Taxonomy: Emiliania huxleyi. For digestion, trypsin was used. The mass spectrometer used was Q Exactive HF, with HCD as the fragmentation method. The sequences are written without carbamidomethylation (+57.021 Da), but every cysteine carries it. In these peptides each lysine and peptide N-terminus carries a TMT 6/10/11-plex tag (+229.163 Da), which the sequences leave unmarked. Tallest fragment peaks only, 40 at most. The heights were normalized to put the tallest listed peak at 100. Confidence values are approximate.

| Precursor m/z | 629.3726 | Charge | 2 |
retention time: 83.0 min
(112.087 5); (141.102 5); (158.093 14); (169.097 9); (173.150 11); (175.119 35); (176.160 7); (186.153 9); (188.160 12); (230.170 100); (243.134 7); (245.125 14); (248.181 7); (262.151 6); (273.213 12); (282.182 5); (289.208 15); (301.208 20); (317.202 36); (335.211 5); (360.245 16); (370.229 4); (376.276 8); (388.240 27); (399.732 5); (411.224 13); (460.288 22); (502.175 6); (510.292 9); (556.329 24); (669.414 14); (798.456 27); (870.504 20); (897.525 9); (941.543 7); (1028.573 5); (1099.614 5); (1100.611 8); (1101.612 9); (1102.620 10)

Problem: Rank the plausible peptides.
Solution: SAPALEVVSR (prob. 0.99)

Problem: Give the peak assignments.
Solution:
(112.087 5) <immonium R-17>; (141.102 5) <int. AP-28>; (158.093 14) <y1-17>; (169.097 9) <int. AP>; (173.150 11) <?>; (175.119 35) <y1>; (176.160 7) <?>; (186.153 9) <?>; (188.160 12) <?>; (230.170 100) <tag ion>; (243.134 7) <int. LE>; (245.125 14) <y2-17>; (248.181 7) <?>; (262.151 6) <y2>; (273.213 12) <?>; (282.182 5) <int. PAL>; (289.208 15) <a1>; (301.208 20) <?>; (317.202 36) <b1>; (335.211 5) <?>; (360.245 16) <a2>; (370.229 4) <b2-18>; (376.276 8) <?>; (388.240 27) <b2>; (399.732 5) <?>; (411.224 13) <int. PALE>; (460.288 22) <y4>; (502.175 6) <?>; (510.292 9) <int. PALEV>; (556.329 24) <b4>; (669.414 14) <b5>; (798.456 27) <b6>; (870.504 20) <y8>; (897.525 9) <b7>; (941.543 7) <y9>; (1028.573 5) <?>; (1099.614 5) <?>; (1100.611 8) <?>; (1101.612 9) <?>; (1102.620 10) <?>

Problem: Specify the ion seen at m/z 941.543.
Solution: m/z 941.543 represents y9, namely the last 9 residues (APALEVVSR), charge 1+.

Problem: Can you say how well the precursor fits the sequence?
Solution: From the calculated m/z, 629.3718, an error of +1.2 ppm follows.

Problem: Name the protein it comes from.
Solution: Rab GDP dissociation inhibitor (EHUX00137_LOCUS8543, A0A7S3W5N4), residues 266 to 275; number of other genes with the same peptide: 1.